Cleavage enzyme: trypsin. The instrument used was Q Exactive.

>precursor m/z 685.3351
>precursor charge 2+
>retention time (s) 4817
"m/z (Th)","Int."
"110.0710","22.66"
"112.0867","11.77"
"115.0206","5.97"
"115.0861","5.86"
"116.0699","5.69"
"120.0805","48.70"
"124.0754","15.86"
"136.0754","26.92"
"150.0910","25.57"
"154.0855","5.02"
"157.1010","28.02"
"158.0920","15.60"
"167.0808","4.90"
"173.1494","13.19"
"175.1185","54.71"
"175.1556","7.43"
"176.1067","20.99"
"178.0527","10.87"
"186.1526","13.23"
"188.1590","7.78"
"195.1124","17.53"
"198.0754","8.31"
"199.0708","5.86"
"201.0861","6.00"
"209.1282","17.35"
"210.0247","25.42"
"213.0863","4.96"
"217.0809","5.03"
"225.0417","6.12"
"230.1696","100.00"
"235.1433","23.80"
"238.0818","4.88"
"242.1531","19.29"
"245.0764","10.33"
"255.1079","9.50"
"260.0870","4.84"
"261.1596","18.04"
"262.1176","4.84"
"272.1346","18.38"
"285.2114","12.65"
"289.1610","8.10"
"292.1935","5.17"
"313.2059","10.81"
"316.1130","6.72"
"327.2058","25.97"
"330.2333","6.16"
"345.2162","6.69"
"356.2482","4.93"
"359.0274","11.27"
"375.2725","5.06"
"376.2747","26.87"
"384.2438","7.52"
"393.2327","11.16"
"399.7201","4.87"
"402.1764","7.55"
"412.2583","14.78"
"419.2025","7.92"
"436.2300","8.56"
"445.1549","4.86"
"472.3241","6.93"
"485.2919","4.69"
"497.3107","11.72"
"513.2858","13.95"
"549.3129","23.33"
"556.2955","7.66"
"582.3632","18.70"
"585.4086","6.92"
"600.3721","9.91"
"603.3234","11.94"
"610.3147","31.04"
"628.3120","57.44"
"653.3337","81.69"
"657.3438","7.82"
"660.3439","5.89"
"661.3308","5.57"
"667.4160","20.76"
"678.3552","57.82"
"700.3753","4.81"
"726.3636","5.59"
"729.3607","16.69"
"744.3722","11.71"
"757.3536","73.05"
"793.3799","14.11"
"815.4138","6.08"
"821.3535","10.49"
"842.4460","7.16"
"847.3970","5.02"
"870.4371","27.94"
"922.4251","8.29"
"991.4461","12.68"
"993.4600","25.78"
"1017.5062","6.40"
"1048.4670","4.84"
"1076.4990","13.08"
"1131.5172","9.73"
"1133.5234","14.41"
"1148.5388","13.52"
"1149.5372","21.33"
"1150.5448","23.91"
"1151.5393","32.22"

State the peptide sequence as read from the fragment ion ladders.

Converting the precursor at m/z 685.3351 (2+) to neutral mass gives 1368.656 Da.

With water plus a proton (19.018) as the starting point, the y ladder from the C-terminus reads:
y1 175.1185: +156.1007 = R
y2 289.1610: +114.0425 = N
y3 436.2300: +147.0690 = F
y4 549.3129: +113.0829 = L/I
y5 678.3552: +129.0423 = E
y6 793.3799: +115.0247 = D
y7 922.4251: +129.0452 = E
y8 993.4600: +71.0349 = A
From the final y ion to the full peptide (MH+): 376.20 = M(+15.99) with the terminal +229.16

The match is the peptide (tmt)-M(ox)AEDELFNR. Its calculated mass is 1368.655 Da. The masses do not tell L from I, so that choice is not read from the ladders.

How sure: 99%
Peak labels: y1 = 175.1185, y2 = 289.1610, y3 = 436.2300, y4 = 549.3129, y5 = 678.3552, y6 = 793.3799, y7 = 922.4251, y8 = 993.4600, b5 = 821.3535, y1-NH3 = 158.0920, y2-NH3 = 272.1346, y3-NH3 = 419.2025, y5-H2O = 660.3439, y5-NH3 = 661.3308, b2-CH4SO = 384.2438, b3-CH4SO = 513.2858, b4-CH4SO = 628.3120, b5-CH4SO = 757.3536, b6-CH4SO = 870.4371, b7-CH4SO = 1017.5062, parent-CH4SO^2 = 653.3337, immonium R-NH3 = 112.0867, immonium F = 120.0805, tag ion = 230.1696